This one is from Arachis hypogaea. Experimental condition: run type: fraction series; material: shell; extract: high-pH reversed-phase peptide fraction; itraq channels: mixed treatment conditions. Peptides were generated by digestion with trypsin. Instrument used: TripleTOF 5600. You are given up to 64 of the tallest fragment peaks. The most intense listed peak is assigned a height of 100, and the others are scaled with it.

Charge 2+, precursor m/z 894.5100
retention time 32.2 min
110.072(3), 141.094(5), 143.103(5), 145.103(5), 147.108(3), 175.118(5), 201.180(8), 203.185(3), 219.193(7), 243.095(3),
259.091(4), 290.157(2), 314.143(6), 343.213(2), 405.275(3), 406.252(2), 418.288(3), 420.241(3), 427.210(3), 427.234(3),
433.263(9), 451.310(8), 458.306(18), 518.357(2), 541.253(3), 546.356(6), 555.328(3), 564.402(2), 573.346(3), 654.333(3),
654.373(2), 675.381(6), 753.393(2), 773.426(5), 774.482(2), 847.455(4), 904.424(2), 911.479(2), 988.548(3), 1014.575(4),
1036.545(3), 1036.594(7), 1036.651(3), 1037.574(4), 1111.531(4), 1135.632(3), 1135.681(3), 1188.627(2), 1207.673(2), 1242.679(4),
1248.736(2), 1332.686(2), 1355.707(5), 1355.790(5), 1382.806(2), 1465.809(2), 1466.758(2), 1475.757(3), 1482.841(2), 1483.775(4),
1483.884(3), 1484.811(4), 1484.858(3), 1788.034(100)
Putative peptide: [iTRAQ8plex]-QLEVLQAEN[Deamidated]GLLR
Est. probability: 98%
Mods: an iTRAQ 8-plex tag on the N-terminus and deamidation on N9
Calculated mass: 1787.0096 Da
Mass error: -2.3 ppm
Share of listed intensity explained: 47%
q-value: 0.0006
Observed mass: 1787.005 Da
Order not shown by the fragments: E3-V4, L5-Q6, A7-E8, G10-L12
Ions assigned: 175.118: y1; 458.306: y4; 573.346: y5; 773.426: y7; 1014.575: y9; 1242.679: y11; 433.263: b1; 546.356: b2; 1483.775: b11-NH3; 405.275: a1; 518.357: a2; 1788.034: prec